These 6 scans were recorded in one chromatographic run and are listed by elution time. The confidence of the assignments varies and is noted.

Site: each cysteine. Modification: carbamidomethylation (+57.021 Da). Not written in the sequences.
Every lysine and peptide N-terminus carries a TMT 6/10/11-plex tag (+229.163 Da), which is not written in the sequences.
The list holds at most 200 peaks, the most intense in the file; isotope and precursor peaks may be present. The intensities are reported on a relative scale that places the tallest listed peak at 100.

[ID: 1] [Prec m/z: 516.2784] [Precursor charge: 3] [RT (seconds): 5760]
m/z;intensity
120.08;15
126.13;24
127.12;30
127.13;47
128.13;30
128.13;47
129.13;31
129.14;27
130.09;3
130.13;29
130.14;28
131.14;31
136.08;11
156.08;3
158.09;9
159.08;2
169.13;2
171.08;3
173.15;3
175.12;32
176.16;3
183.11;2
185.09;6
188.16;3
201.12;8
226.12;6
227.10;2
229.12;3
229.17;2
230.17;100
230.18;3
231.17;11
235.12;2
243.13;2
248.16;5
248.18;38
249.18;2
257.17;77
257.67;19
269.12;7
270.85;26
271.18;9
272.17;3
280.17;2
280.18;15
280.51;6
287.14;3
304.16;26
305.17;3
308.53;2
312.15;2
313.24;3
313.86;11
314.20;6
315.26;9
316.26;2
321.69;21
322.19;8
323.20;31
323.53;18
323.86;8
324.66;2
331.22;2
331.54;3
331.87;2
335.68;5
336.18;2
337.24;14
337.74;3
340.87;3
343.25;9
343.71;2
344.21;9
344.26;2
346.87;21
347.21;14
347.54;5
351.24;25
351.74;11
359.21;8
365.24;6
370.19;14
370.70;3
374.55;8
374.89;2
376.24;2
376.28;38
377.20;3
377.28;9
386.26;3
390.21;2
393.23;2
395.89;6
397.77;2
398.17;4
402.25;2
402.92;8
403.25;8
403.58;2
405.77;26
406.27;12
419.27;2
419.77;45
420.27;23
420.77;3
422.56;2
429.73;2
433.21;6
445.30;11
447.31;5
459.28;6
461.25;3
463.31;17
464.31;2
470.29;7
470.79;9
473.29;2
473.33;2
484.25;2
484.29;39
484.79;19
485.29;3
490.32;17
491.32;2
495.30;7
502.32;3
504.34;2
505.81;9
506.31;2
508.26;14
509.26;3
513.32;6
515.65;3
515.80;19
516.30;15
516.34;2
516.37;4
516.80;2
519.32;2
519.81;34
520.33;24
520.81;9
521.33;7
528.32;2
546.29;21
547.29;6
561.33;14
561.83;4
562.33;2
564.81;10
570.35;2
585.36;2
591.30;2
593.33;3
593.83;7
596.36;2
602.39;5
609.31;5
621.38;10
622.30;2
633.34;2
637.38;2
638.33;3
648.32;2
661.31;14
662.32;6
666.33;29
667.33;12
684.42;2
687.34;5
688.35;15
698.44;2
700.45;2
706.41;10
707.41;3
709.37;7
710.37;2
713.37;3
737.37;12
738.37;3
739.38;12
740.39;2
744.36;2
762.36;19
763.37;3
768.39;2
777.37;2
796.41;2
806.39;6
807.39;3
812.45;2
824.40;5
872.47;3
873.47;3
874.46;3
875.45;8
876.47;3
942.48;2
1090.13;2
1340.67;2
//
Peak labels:
mz,ion
376.28,y_1 +K
463.31,y_2 +S
520.33,y_3 +G
621.38,y_4 +T
393.23,b_1 +Y
508.26,b_2 +D
609.31,b_3 +T
666.33,b_4 +G
737.37,b_5 +A
824.40,b_6 +S
445.30,y_2-H2O
502.32,y_3-H2O
591.30,b_3-H2O
648.32,b_4-H2O
806.39,b_6-H2O
365.24,a_1
638.33,a_4
709.37,a_5
796.41,a_6
136.08,imm Y
230.17,tag ion
126.13,tag reporter
127.12,tag reporter
127.13,tag reporter
128.13,tag reporter
128.13,tag reporter
129.13,tag reporter
129.14,tag reporter
130.13,tag reporter
130.14,tag reporter
131.14,tag reporter
231.17,tag ion isotope
377.28,y_1 isotope
464.31,y_2 isotope
509.26,b_2 isotope
521.33,y_3 isotope
667.33,b_4 isotope
710.37,a_5 isotope
738.37,b_5 isotope
807.39,b_6-H2O isotope
Candidate: YDTGASTTGSK at M+1
Certainty: near certain
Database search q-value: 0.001; Protein: Nuclear receptor corepressor 2 (NCOR2, Q9Y618); Position in protein: 1459-1469; Taxon: Homo sapiens; Residues whose order the peaks leave open: none

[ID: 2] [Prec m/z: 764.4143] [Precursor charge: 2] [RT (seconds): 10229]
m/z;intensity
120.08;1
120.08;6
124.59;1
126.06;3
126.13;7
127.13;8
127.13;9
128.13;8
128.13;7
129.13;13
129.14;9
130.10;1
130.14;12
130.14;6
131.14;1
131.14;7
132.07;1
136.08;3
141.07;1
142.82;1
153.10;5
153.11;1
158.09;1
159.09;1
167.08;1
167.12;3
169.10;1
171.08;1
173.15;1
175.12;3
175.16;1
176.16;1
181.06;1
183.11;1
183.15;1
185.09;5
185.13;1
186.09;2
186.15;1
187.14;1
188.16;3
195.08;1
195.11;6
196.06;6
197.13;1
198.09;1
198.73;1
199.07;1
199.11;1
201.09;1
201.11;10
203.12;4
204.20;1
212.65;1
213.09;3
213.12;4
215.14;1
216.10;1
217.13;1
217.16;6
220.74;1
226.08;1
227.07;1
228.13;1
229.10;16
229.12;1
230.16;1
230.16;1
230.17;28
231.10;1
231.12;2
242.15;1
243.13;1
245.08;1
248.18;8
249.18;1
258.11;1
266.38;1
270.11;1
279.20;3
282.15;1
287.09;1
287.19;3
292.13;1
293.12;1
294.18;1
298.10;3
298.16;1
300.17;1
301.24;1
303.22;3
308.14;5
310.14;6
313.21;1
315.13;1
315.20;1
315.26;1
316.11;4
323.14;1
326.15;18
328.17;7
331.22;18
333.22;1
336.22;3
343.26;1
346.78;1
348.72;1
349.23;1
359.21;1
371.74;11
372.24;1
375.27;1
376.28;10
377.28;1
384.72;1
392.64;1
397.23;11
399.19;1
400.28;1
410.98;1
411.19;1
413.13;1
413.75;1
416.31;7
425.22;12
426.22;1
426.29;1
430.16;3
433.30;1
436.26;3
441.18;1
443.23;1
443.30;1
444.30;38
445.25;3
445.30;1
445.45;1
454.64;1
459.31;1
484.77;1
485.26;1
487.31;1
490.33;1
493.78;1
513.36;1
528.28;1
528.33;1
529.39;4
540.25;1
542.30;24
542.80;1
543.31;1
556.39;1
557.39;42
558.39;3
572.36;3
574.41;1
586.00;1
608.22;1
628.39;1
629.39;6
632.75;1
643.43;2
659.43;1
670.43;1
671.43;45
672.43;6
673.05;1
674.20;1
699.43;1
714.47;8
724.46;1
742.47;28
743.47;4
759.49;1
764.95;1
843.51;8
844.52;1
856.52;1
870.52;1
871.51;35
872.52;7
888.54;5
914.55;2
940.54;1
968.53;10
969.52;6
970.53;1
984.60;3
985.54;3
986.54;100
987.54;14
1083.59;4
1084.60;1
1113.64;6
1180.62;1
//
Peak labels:
mz,ion
217.16,y_2 +VV
445.25,y_4 +PM
542.30,y_5 +P
331.22,b_1 +T
444.30,b_2 +L
557.39,b_3 +I
671.43,b_4 +N
742.47,b_5 +A
871.51,b_6 +E
986.54,b_7 +D
1083.59,b_8 +P
426.29,b_2-H2O
724.46,b_5-H2O
968.53,b_7-H2O
969.52,b_7-NH3
303.22,a_1
416.31,a_2
529.39,a_3
643.43,a_4
714.47,a_5
843.51,a_6
158.09,int NA-CO
167.12,int PP-CO
185.09,int DP-CO
186.09,int NA
195.11,int PP
201.09,int AE
201.11,int PM-CO
203.12,int MV-CO
213.09,int DP
227.07,int ED-H2O
228.13,int IN
229.10,int PM
231.12,int MV
245.08,int ED
298.10,int AED-H2O
310.14,int DPP
315.13,int NAE
316.11,int AED
326.15,int PPM
328.17,int PMV
425.22,int PPMV
430.16,int NAED
441.18,int DPPM
230.17,tag ion
126.13,tag reporter
127.13,tag reporter
127.13,tag reporter
128.13,tag reporter
128.13,tag reporter
129.13,tag reporter
129.14,tag reporter
130.14,tag reporter
130.14,tag reporter
131.14,tag reporter
131.14,tag reporter
426.22,int PPMV isotope
445.30,b_2 isotope
543.31,y_5 isotope
558.39,b_3 isotope
672.43,b_4 isotope
743.47,b_5 isotope
844.52,a_6 isotope
872.52,b_6 isotope
987.54,b_7 isotope
1084.60,b_8 isotope
Candidate: TLINAEDPPMVV
Certainty: near certain
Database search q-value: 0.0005; Protein: Ras GTPase-activating-like protein IQGAP1 (IQGAP1, P46940); Position in protein: 857-868; Taxon: Homo sapiens; Residues whose order the peaks leave open: P9-M10

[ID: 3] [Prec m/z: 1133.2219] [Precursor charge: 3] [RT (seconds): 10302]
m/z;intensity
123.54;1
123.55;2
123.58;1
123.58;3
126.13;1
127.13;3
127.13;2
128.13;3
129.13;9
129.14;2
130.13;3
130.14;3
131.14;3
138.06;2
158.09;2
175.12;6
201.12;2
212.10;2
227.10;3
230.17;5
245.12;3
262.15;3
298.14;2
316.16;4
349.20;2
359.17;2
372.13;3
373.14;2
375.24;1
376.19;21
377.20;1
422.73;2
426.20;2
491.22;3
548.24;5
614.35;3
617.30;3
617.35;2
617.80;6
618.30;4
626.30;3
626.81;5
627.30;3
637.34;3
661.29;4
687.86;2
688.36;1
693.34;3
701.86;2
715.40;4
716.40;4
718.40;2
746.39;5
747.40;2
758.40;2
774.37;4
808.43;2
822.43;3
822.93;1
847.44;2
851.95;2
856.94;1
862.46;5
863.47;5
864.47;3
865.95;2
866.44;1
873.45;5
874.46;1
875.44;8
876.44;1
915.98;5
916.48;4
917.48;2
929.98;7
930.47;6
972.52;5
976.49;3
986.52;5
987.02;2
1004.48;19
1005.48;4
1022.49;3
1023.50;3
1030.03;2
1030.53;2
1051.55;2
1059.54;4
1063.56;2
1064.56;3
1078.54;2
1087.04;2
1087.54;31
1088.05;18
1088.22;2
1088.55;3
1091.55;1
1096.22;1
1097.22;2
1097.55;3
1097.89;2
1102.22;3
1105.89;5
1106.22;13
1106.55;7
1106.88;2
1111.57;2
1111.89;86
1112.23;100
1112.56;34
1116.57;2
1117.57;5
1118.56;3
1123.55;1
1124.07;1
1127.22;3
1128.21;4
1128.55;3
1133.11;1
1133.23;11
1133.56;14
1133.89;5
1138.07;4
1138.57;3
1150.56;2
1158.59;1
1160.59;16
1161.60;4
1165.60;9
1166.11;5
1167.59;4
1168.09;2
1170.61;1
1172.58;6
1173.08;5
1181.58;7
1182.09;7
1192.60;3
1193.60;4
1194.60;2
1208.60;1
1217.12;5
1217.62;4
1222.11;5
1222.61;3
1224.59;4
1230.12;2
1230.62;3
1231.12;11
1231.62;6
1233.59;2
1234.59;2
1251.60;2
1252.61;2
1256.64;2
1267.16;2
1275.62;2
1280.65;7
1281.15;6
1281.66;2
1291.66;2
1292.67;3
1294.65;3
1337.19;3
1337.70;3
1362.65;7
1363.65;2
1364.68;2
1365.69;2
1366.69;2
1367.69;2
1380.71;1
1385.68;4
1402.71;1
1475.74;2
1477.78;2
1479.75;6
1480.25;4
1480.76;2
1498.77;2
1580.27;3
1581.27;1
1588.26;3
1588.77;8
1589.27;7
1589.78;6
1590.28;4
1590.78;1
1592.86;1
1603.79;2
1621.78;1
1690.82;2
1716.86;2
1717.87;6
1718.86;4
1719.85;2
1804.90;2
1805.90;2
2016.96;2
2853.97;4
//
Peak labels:
mz,ion
175.12,y_1 +R
262.15,y_2 +S
376.19,y_3 +N
491.22,y_4 +D
1123.55,y_10
1224.59,y_11 +T
617.35,b_3 +Q[-17.0265]LY
746.39,b_4 +E
875.44,b_5 +E
1004.48,b_6 +E
1117.57,b_7 +I
637.34,b_8^2 +R
1402.71,b_9 +E
701.86,b_9^2
758.40,b_10^2 +L
822.43,b_11^2 +Q
865.95,b_12^2 +S
929.98,b_13^2 +Q
986.52,b_14^2 +I
1030.03,b_15^2 +S
1087.54,b_16^2 +D
1138.07,b_17^2 +T
1181.58,b_18^2 +S
1231.12,b_19^2 +V
1280.65,b_20^2 +V
1337.19,b_21^2 +L
1380.71,b_22^2 +S
158.09,y_1-NH3
245.12,y_2-NH3
359.17,y_3-NH3
661.29,y_6-CH4SO
774.37,y_7-CH4SO
873.45,y_8-CH4SO
972.52,y_9-CH4SO
1059.54,y_10-CH4SO
1160.59,y_11-CH4SO
1275.62,y_12-CH4SO
1362.65,y_13-CH4SO
1475.74,y_14-CH4SO
1603.79,y_15-CH4SO
1690.82,y_16-CH4SO
1256.64,b_8-NH3
1385.68,b_9-NH3
693.34,b_9-NH3^2
1498.77,b_10-NH3
856.94,b_12-H2O^2
1078.54,b_16-H2O^2
1172.58,b_18-H2O^2
1222.11,b_19-H2O^2
718.40,a_4
847.44,a_5
976.49,a_6
1111.89,parent-CH4SO^3
1127.22,parent-H2O^3
1133.23,parent^3
230.17,tag ion
126.13,tag reporter
127.13,tag reporter
127.13,tag reporter
128.13,tag reporter
129.13,tag reporter
129.14,tag reporter
130.13,tag reporter
130.14,tag reporter
131.14,tag reporter
377.20,y_3 isotope
747.40,b_4 isotope
822.93,b_11^2 isotope
866.44,b_12^2 isotope
876.44,b_5 isotope
930.47,b_13^2 isotope
987.02,b_14^2 isotope
1005.48,b_6 isotope
1030.53,b_15^2 isotope
1088.05,b_16^2 isotope
1088.55,b_16^2 2nd isotope
1112.23,parent-CH4SO^3 isotope
1112.56,parent-CH4SO^3 2nd isotope
1118.56,b_7 isotope
1133.56,parent^3 isotope
1133.89,parent^3 2nd isotope
1138.57,b_17^2 isotope
1161.60,y_11-CH4SO isotope
1173.08,b_18-H2O^2 isotope
1182.09,b_18^2 isotope
1222.61,b_19-H2O^2 isotope
1231.62,b_19^2 isotope
1281.15,b_20^2 isotope
1281.66,b_20^2 2nd isotope
1363.65,y_13-CH4SO isotope
Candidate: Q[-17.0265]LYEEEIRELQSQISDTSVVLSM[+15.9949]DNSR
Certainty: likely

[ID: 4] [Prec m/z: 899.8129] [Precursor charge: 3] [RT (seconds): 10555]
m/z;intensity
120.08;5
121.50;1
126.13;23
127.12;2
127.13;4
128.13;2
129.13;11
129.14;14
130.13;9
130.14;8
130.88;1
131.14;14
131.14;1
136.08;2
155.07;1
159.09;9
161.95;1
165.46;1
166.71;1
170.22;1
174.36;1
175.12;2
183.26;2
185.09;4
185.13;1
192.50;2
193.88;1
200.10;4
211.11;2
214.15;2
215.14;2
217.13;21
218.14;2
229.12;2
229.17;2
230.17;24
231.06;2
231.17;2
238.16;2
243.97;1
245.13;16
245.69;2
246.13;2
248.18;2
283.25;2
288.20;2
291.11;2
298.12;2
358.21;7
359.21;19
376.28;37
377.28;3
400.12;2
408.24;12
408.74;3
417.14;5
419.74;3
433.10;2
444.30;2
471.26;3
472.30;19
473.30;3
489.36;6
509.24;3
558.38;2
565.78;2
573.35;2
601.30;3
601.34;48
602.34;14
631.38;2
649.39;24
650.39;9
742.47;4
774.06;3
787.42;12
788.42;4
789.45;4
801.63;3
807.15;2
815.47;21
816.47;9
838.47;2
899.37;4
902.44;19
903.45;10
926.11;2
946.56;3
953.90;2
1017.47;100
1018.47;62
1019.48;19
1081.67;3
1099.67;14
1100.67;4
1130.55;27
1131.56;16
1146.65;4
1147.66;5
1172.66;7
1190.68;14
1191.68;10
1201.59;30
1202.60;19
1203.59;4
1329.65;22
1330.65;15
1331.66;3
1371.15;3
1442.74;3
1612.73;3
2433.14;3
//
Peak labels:
mz,ion
376.28,y_1 +K
489.36,y_2 +I
649.39,y_3 +C
359.21,b_1 +E
472.30,b_2 +I
601.34,b_3 +E
787.42,b_4 +W
902.44,b_5 +D
1017.47,b_6 +D
1130.55,b_7 +L
1201.59,b_8 +A
1329.65,b_9 +Q
1442.74,b_10 +L
631.38,y_3-H2O
946.56,y_6-CH4SO
1190.68,y_8-CH4SO
444.30,a_2
573.35,a_3
185.13,int LA
200.10,int AQ
215.14,int LT
217.13,int PF-CO
229.12,int DL
231.06,int DD
245.13,int PF
358.21,int LPF
417.14,int WDD
509.24,int FLTM[+15.9949]
120.08,imm F
159.09,imm W
230.17,tag ion
126.13,tag reporter
127.12,tag reporter
127.13,tag reporter
128.13,tag reporter
129.13,tag reporter
129.14,tag reporter
130.13,tag reporter
130.14,tag reporter
131.14,tag reporter
131.14,tag reporter
218.14,int PF-CO isotope
231.17,tag ion isotope
246.13,int PF isotope
377.28,y_1 isotope
473.30,b_2 isotope
602.34,b_3 isotope
650.39,y_3 isotope
788.42,b_4 isotope
903.45,b_5 isotope
1018.47,b_6 isotope
1019.48,b_6 2nd isotope
1131.56,b_7 isotope
1191.68,y_8-CH4SO isotope
1202.60,b_8 isotope
1203.59,b_8 2nd isotope
1330.65,b_9 isotope
1331.66,b_9 2nd isotope
Candidate: EIEWDDLAQLPFLTM[+15.9949]CIK at M+1
Certainty: toss-up
Next best: EIEWDDLAQLPFLTM[+15.9949]CLK at M+1 (toss-up)

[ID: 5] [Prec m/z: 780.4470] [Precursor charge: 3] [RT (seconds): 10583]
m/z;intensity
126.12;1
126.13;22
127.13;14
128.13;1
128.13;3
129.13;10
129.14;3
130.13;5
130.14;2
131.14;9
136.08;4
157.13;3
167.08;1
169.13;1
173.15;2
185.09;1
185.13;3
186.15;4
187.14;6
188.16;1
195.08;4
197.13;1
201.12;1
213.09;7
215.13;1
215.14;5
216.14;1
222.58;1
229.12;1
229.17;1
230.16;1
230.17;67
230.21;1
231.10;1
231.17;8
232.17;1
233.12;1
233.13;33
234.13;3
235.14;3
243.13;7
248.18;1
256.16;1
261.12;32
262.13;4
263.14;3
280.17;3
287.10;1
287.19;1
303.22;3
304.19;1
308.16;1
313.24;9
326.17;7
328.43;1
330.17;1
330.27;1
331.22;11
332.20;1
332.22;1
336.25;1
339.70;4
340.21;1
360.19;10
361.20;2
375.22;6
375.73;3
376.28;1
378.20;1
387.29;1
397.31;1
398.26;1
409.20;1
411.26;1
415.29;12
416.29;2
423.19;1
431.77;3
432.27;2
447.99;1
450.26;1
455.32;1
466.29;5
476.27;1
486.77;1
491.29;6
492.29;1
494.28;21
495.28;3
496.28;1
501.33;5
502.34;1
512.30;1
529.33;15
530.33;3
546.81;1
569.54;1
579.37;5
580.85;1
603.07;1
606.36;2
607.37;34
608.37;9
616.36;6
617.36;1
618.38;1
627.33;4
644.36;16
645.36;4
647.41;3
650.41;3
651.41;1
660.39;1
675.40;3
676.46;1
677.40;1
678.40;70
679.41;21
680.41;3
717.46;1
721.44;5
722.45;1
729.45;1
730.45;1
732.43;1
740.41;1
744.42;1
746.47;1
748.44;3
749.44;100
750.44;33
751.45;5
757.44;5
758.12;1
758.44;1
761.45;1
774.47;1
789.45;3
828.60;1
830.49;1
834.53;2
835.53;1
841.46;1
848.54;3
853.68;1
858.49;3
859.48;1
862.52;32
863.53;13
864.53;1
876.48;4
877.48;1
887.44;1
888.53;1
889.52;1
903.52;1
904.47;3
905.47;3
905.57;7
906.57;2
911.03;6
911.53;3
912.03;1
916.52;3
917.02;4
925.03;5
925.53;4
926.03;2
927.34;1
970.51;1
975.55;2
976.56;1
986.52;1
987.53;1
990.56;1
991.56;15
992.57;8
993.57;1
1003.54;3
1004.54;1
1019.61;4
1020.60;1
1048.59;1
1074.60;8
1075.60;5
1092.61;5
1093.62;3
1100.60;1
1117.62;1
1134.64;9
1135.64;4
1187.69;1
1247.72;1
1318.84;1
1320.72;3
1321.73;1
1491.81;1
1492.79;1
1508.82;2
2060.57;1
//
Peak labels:
mz,ion
491.29,y_4
848.54,y_5 +K
905.57,y_6 +G
1019.61,y_7 +N
1134.64,y_8 +D
1247.72,y_9 +L
331.22,b_1 +T
494.28,b_2 +Y
607.37,b_3 +L
678.40,b_4 +A
749.44,b_5 +A
862.52,b_6 +L
991.56,b_7 +E
1092.61,b_8 +T
1320.72,b_10 +LD
925.03,b_13^2 +NGK
1117.62,y_8-NH3
476.27,b_2-H2O
660.39,b_4-H2O
1074.60,b_8-H2O
1187.69,b_9-H2O
916.52,b_13-NH3^2
303.22,a_1
466.29,a_2
579.37,a_3
650.41,a_4
721.44,a_5
834.53,a_6
157.13,int LA-CO
185.13,int LA
187.14,int TL-CO
197.13,int TL-H2O
201.12,int LD-CO
213.09,int ET-H2O
215.14,int TL
229.12,int LD
231.10,int ET
233.13,int PY-CO
235.14,int YV-CO
243.13,int LE
256.16,int LAA
261.12,int PY
263.14,int YV
287.10,int DNG
330.17,int TLD
360.19,int PYV
387.29,int GK-CO
415.29,int GK
455.32,int KP
529.33,int NGK
618.38,int KPY
644.36,int DNGK
675.40,int GKPY
136.08,imm Y
230.17,tag ion
126.12,tag reporter
126.13,tag reporter
127.13,tag reporter
128.13,tag reporter
128.13,tag reporter
129.13,tag reporter
129.14,tag reporter
130.13,tag reporter
130.14,tag reporter
131.14,tag reporter
216.14,int TL isotope
231.17,tag ion isotope
232.17,tag ion 2nd isotope
234.13,int PY-CO isotope
262.13,int PY isotope
332.22,b_1 isotope
361.20,int PYV isotope
416.29,int GK isotope
492.29,y_4 isotope
495.28,b_2 isotope
496.28,b_2 2nd isotope
530.33,int NGK isotope
608.37,b_3 isotope
645.36,int DNGK isotope
651.41,a_4 isotope
679.41,b_4 isotope
680.41,b_4 2nd isotope
722.45,a_5 isotope
750.44,b_5 isotope
751.45,b_5 2nd isotope
835.53,a_6 isotope
863.53,b_6 isotope
864.53,b_6 2nd isotope
906.57,y_6 isotope
917.02,b_13-NH3^2 isotope
925.53,b_13^2 isotope
926.03,b_13^2 2nd isotope
992.57,b_7 isotope
993.57,b_7 2nd isotope
1020.60,y_7 isotope
1075.60,b_8-H2O isotope
1093.62,b_8 isotope
1135.64,y_8 isotope
1321.73,b_10 isotope
Candidate: TYLAALETLDNGKPYVI
Certainty: near certain
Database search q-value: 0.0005; Protein: Aldehyde dehydrogenase, mitochondrial (ALDH2, P05091); Position in protein: 117-133; Taxon: Homo sapiens; Residues whose order the peaks leave open: P14-I17

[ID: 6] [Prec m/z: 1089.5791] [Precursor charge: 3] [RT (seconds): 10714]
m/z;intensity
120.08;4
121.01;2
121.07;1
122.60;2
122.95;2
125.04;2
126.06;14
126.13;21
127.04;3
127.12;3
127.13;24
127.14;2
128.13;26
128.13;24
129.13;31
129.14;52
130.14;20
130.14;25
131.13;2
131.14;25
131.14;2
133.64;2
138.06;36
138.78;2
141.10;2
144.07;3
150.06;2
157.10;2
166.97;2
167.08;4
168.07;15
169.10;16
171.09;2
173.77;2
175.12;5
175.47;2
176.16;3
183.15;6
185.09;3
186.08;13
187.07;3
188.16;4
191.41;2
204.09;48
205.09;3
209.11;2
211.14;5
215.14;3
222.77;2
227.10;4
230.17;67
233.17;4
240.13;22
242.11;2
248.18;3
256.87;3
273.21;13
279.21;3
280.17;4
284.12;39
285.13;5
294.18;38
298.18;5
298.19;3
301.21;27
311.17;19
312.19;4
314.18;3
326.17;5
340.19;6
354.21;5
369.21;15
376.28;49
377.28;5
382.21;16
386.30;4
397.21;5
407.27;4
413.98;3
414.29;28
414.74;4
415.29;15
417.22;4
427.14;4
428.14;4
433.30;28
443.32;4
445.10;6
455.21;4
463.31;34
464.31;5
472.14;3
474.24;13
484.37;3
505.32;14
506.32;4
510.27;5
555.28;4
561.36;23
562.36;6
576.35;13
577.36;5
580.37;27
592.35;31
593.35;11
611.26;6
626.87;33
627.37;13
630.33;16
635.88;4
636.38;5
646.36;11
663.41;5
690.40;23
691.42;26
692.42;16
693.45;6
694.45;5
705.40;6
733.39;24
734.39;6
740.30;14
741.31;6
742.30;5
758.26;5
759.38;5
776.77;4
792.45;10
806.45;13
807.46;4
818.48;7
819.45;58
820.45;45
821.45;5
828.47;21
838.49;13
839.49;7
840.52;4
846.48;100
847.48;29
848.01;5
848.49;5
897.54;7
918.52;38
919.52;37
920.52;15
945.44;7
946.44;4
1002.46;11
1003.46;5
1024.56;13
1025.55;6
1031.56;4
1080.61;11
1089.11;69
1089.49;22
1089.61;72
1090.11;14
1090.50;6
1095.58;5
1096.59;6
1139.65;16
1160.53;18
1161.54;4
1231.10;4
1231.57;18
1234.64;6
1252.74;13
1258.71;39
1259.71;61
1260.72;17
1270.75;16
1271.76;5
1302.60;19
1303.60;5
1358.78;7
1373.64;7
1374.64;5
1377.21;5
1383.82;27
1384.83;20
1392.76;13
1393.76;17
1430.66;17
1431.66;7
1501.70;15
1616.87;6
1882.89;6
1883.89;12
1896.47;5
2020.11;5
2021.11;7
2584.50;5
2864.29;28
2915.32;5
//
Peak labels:
mz,ion
175.12,y_1 +R
417.22,y_5
474.24,y_6 +G
630.33,y_8 +GV
759.38,y_9 +E
945.44,y_11 +GE
1002.46,y_12 +G
1160.53,y_14 +AS
1231.57,y_15 +A
1302.60,y_16 +A
1373.64,y_17 +A
1430.66,y_18 +G
1501.70,y_19 +A
1882.89,y_24
646.36,b_4
733.39,b_5 +S
846.48,b_6 +I
1270.75,b_10
1383.82,b_11 +L
828.47,b_6-H2O
1139.65,b_9-H2O
1252.74,b_10-H2O
705.40,a_5
818.48,a_6
240.13,int PAA
280.17,int SIP-H2O
294.18,int PLT-H2O
298.18,int SIP
311.17,int PAAA
312.19,int PLT
382.21,int PAAAA
230.17,tag ion
126.13,tag reporter
127.12,tag reporter
127.13,tag reporter
127.14,tag reporter
128.13,tag reporter
128.13,tag reporter
129.13,tag reporter
129.14,tag reporter
130.14,tag reporter
130.14,tag reporter
131.13,tag reporter
131.14,tag reporter
131.14,tag reporter
734.39,b_5 isotope
847.48,b_6 isotope
848.49,b_6 2nd isotope
946.44,y_11 isotope
1003.46,y_12 isotope
1161.54,y_14 isotope
1271.76,b_10 isotope
1303.60,y_16 isotope
1374.64,y_17 isotope
1384.83,b_11 isotope
1431.66,y_18 isotope
1883.89,y_24 isotope
Candidate: SSLESIPLTLLPAAAAAGAAAASGGEEGVGGAGGR at M+1
Certainty: near certain
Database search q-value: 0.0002; Protein: Exocyst complex component 8 (EXOC8, Q8IYI6); Position in protein: 96-130; Taxon: Homo sapiens; Residues whose order the peaks leave open: S1-E4, P7-L10, P12-A16, A22-S23, G25-E26, G28-V29, G31-G34

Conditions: The sample under study is from Homo sapiens. Sample details: material: lung tissue; clinical group: never-smoker lung adenocarcinoma without EGFR or ALK alteration; extract: tryptic peptides, high-pH reversed-phase fraction, global proteome; fraction: 11. The protein sample was treated with trypsin for digestion. Run on Q Exactive, fragmented with HCD.